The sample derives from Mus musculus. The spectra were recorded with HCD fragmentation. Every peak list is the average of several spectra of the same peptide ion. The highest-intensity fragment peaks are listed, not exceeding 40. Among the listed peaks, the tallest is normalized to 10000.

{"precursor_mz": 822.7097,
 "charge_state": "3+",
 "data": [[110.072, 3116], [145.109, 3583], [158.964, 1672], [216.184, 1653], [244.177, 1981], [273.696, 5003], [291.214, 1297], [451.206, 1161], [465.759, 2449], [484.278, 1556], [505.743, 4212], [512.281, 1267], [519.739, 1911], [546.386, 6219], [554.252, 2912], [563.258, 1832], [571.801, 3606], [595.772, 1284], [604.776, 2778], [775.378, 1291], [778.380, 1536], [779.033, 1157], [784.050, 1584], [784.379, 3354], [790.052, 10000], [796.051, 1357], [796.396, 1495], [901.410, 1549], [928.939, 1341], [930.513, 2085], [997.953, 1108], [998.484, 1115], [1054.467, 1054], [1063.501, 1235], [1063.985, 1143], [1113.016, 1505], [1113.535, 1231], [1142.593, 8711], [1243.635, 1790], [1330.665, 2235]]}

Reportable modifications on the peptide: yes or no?
Yes, the peptide carries an iTRAQ 4-plex tag on the N-terminus, carbamidomethylation on C6, phosphorylation on S12 and an iTRAQ 4-plex tag on K18.

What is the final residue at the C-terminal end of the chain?
That is lysine (K).

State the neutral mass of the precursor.
Multiplying (m/z − 1.00728) by 3 gives a neutral mass of 2465.107 Da.

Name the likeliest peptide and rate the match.
(itraq4)-VMHTQC(cam)HSTPDS(ph)AEDVRK(itraq4) - secure

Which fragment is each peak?
110.072 is immonium H, 145.109 is intact tag, 216.184 is a1, 244.177 is b1, 273.696 is y3++, 291.214 is y1, 451.206 is b6++, 465.759 is y7-H3PO4++, 484.278 is a3, 505.743 is y7-H2O++, 512.281 is b3, 519.739 is b7++, 546.386 is y3, 554.252 is b8-H2O++, 563.258 is b8++, 571.801 is y9-H3PO4++, 604.776 is b9-H2O++, 790.052 is precursor-H3PO4+++, 901.410 is b6, 928.939 is y15-H3PO4++, 930.513 is y7-H3PO4, 1142.593 is y9-H3PO4, 1243.635 is y10-H3PO4, 1330.665 is y11-H3PO4

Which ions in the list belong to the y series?
y1 and y3.

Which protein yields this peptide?
Alpha-2-HS-glycoprotein (Ahsg, P29699), residues 127 to 144.

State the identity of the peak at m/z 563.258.
That peak, m/z 563.258, is b8++: the first 8 residues (VMHTQCHS), charge 2+.

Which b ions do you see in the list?
b1, b3, b6, b7 and b8.